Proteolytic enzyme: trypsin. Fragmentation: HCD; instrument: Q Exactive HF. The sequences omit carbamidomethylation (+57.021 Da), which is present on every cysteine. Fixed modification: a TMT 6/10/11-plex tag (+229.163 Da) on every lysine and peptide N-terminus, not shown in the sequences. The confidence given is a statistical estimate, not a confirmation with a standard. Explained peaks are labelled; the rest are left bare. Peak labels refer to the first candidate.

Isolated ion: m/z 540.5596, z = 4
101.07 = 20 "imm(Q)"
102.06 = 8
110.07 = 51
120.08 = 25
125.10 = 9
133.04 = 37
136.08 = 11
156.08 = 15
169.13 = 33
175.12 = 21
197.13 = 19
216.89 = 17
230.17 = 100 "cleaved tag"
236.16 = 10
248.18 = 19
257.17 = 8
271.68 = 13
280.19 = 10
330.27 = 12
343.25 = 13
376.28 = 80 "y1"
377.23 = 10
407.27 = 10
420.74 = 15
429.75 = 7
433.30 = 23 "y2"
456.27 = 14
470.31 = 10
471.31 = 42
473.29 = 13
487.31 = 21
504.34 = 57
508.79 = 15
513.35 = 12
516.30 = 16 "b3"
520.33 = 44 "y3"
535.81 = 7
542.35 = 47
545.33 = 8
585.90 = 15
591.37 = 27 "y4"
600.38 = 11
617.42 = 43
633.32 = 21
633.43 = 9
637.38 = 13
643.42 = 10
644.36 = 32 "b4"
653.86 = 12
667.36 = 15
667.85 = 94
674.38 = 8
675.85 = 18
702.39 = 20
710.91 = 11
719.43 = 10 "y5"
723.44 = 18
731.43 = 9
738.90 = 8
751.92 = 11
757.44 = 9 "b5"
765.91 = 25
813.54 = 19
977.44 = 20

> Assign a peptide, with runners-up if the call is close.
1) QSAQLTALAAQQQASGK, 0.99

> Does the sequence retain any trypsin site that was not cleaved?
There are none.